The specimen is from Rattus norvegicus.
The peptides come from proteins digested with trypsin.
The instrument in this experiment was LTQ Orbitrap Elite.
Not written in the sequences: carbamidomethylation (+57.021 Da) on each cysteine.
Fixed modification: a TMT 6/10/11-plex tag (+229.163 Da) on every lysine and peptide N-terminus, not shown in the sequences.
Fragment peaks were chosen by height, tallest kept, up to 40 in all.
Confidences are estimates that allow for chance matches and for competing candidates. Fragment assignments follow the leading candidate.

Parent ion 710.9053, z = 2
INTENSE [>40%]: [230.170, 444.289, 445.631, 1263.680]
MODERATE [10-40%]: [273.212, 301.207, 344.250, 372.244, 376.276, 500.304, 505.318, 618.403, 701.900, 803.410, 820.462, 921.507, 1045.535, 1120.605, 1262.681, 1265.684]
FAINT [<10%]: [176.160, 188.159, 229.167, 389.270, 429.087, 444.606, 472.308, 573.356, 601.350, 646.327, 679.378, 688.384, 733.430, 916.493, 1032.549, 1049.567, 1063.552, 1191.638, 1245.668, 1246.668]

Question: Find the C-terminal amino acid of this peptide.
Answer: K (lysine).

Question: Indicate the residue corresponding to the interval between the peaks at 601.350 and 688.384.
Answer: Gap of 87.034 observed, consistent with residue mass 87.032 for serine (S).

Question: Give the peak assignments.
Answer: 376.28 [y1 +K], 505.32 [y2 +E], 618.40 [y3 +L], 733.43 [y4 +D], 820.46 [y5 +S], 921.51 [y6 +T], 1049.57 [y7 +Q], 1120.61 [y8 +A], 301.21 [b1 +A], 372.24 [b2 +A], 500.30 [b3 +Q], 601.35 [b4 +T], 688.38 [b5 +S], 803.41 [b6 +D], 916.49 [b7 +L], 1045.54 [b8 +E], 1032.55 [y7-NH3], 273.21 [a1], 344.25 [a2], 472.31 [a3], 573.36 [a4], 701.90 [precursor-H2O 2+], 230.17 [cleaved tag]

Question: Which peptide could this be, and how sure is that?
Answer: AAQTSDLEK (confident, 99%)

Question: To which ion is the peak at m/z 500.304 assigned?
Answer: mz=500.304; ion=b3; description=the first 3 residues (AAQ), charge 1+